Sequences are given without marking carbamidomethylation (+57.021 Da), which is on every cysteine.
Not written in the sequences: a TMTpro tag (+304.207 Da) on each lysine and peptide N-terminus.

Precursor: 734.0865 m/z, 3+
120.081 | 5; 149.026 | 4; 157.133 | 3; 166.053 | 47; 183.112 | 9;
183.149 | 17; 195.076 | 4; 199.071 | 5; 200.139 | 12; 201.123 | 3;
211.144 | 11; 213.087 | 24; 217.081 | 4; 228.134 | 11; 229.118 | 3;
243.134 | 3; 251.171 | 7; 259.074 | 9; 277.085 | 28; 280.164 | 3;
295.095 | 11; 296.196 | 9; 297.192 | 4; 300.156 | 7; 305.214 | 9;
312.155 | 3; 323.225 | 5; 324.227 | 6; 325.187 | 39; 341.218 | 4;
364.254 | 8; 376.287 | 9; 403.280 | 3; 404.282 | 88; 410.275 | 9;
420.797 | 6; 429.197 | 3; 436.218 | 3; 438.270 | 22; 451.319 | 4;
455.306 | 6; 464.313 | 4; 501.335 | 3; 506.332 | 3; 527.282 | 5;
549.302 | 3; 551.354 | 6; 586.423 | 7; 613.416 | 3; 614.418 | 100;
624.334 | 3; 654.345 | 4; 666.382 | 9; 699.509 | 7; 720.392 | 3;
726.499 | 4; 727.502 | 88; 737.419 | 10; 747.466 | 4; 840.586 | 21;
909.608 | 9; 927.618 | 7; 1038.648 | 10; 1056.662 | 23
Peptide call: VPLLLSEPINIIDALEM(+15.99)
Match probability: 0.99
Mass error: -0.9 ppm
Share of listed intensity explained: 79%
Bond coverage: 9 of 16
Protein: Apolipoprotein B-100 (APOB, P04114)
Protein's organism: Homo sapiens
Order not fixed by the main ion series: P8-L15
Fragment assignments: 166.053 -> y1+, 295.095 -> y2+, 404.282 -> b1+, 501.335 -> b2+, 614.418 -> b3+, 727.502 -> b4+, 840.586 -> b5+, 927.618 -> b6+, 1056.662 -> b7+, 277.085 -> y2-H2O+, 909.608 -> b6-H2O+, 1038.648 -> b7-H2O+, 376.287 -> a1+, 586.423 -> a3+, 699.509 -> a4+, 183.112 -> int(LS-H2O), 183.149 -> int(PL-CO), 199.071 -> int(SE-H2O), 200.139 -> int(IN-CO), 201.123 -> int(LS), 211.144 -> int(PL), 217.081 -> int(SE), 228.134 -> int(IN), 229.118 -> int(ID), 243.134 -> int(LE), 300.156 -> int(IDA), 324.227 -> int(PLL), 325.187 -> int(PIN), 341.218 -> int(INI), 429.197 -> int(DALE), 438.270 -> int(PINI), 551.354 -> int(PINII), 666.382 -> int(PINIID), 305.214 -> tag ion

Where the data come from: In terms of species, the sample is from Homo sapiens. Enzymatic digestion was performed using trypsin. Instrument used: Orbitrap Exploris 480. Fragmentation used: HCD.